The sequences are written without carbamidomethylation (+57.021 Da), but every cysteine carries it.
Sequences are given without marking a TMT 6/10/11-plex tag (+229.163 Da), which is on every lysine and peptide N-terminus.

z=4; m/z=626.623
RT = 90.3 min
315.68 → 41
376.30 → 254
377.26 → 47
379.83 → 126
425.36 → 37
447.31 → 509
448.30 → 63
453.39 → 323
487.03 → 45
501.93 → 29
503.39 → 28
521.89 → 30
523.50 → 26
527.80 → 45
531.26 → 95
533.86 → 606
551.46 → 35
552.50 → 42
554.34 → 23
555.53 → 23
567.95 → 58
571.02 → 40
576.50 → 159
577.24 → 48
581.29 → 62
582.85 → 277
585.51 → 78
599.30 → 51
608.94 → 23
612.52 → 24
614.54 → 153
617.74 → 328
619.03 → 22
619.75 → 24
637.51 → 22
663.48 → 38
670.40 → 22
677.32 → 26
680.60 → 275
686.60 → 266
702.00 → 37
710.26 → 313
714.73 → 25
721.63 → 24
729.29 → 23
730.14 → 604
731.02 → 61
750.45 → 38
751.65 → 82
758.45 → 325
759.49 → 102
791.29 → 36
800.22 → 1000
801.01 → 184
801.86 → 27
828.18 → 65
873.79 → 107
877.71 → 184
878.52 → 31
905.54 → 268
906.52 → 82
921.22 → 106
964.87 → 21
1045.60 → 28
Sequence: ATEVQFPVKPVVSSEAK
Match confidence: 99%
Calculated mass: 2502.4666 Da | Cleavages seen: 12 of 16 | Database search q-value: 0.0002 | Protein: Serine/threonine-protein kinase tousled-like 1 (TLK1, Q9UKI8) | Residues: 692-708 | Species: Homo sapiens | Neutral mass: 2502.463 Da
Peak assignments: y1 at 376.30 | y1 isotope at 377.26 | b5++ at 379.83 | y2 at 447.31 | y2 isotope at 448.30 | b6++ at 453.39 | a3 at 503.39 | y8++ at 523.50 | b3 at 531.26 | y11+++ at 533.86 | b8++ at 551.46 | y3 at 576.50 | y12+++ at 582.85 | y4 at 663.48 | y9++ at 702.00 | b9++ at 730.14 | y5 at 750.45 | y10++ at 751.65 | b5 at 758.45 | b5 isotope at 759.49 | y11++ at 800.22 | b11++ at 828.18 | y12++ at 873.79 | b12++ at 877.71 | b6 at 905.54 | b6 isotope at 906.52 | b13++ at 921.22 | y8 at 1045.60

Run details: This one is from Homo sapiens. Conditions of this sample: fraction: 17. The sample was digested using trypsin. Acquisition details: instrument Orbitrap Fusion Lumos, fragmentation CID. The fragment scans are low resolution (about ±0.5 m/z).